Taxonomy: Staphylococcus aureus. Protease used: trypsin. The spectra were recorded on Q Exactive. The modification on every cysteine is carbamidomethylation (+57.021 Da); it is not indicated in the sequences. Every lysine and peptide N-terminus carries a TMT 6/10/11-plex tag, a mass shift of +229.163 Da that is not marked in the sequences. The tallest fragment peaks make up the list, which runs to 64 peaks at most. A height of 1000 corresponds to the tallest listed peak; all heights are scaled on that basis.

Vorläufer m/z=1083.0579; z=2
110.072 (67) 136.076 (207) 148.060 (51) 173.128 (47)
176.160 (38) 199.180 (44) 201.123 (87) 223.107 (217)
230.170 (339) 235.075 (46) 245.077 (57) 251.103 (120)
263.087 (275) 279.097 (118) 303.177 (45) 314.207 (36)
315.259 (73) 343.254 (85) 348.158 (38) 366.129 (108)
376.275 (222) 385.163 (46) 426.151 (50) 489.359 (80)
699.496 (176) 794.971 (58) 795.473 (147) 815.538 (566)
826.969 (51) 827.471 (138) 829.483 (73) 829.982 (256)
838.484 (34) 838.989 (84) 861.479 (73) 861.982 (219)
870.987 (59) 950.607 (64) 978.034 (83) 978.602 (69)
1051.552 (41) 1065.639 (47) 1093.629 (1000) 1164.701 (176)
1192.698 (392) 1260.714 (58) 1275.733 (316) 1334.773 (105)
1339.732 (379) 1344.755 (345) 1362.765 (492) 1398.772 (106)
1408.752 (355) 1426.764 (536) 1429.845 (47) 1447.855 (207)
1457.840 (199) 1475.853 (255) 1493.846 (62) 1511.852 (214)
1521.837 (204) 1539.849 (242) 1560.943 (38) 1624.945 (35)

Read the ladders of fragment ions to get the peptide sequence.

Converting the precursor at m/z 1083.0579 (2+) to neutral mass gives 2164.101 Da.

y ladder as read from the C-terminus, with water plus a proton (19.018) as the base:
y1 148.060: +129.042 = E
y2 263.087: +115.027 = D
y3 426.151: +163.064 = Y
Gap between the last y ion and the whole peptide (MH+): 1738.96 = an unread stretch

The b ladder begins at 1.007 (a proton) and is read from the N-terminus:
b1 343.254: +342.247 = L/I with the terminal +229.16
b3 815.538: +472.284 = a gap that may be D + K(+229.16) (this step gives no order)
b4 978.602: +163.064 = Y
b5 1093.629: +115.027 = D
b6 1192.698: +99.069 = V
b7 1339.732: +147.034 = M(+15.99)
b8 1426.764: +87.032 = S
b9 1539.849: +113.085 = L/I

The complement of y 426.151 lies 200.12 from b 1539.849: a gap that may be L/I + S, or T + V (this step gives no order)

That gives L[gap 472.284]YDVM(ox)SL[gap 200.12]YDE; these steps do not settle the rest. L is written for L/I.

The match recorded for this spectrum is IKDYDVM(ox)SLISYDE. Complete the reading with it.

- K(tmt)D: calculated 472.285, observed 472.284
- IS: calculated 200.116, observed 200.12
The whole peptide comes to 2164.102 Da, against 2164.101 measured.

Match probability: 0.99
Ions assigned:
* 136.076 = imm. Y
* 148.060 = y1+
* 173.128 = int SL-CO
* 201.123 = int SL
* 223.107 = int SY-CO
* 230.170 = cleaved tag
* 235.075 = int M(ox)S
* 245.077 = y2-H2O+
* 251.103 = int SY
* 263.087 = y2+
* 279.097 = int DY
* 314.207 = int SLI
* 315.259 = a1+
* 343.254 = b1+
* 348.158 = int M(ox)SL
* 366.129 = int SYD
* 426.151 = y3+
* 815.538 = b3+
* 826.969 = b10++
* 861.479 = b11-H2O++
* 950.607 = a4+
* 978.602 = b4+
* 1065.639 = a5+
* 1093.629 = b5+
* 1164.701 = a6+
* 1192.698 = b6+
* 1275.733 = b7-CH4SO+
* 1339.732 = b7+
* 1362.765 = b8-CH4SO+
* 1398.772 = a8+
* 1408.752 = b8-H2O+
* 1426.764 = b8+
* 1475.853 = b9-CH4SO+
* 1511.852 = a9+
* 1521.837 = b9-H2O+
* 1539.849 = b9+